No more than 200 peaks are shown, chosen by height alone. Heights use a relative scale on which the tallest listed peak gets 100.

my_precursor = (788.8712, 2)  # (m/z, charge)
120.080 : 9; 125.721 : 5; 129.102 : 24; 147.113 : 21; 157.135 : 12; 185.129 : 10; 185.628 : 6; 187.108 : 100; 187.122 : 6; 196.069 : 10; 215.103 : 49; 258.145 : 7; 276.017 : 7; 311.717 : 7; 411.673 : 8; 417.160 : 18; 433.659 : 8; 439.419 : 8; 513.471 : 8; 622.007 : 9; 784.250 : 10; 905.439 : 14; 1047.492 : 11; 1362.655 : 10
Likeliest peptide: DVSDIEDDKDGIQK
Chance of being right: 0.90
Other candidates: nothing close
Chemical formula: C64H105N17O29 | Calculated mass: 1575.7264 Da | Mass error: +0.9 ppm | Intensity explained: 64% | Measured neutral mass: 1575.728 Da
Annotated peaks: 129.10 -> y1-H2O | 147.11 -> y1 | 187.11 -> a2 | 215.10 -> b2 | 258.15 -> y2-NH3 | 417.16 -> b4 | 1047.49 -> y9 | 1362.66 -> y12

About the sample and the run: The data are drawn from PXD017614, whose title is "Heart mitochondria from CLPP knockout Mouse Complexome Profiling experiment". Species: Mus musculus. Sample details: material: heart mitochondria; extract: digitonin, BN-PAGE gel slices. Proteins were cut into peptides with trypsin. Mass spectrometer used: Q Exactive. Processing: isotope clusters collapsed and converted to charge 1; other peaks left as measured.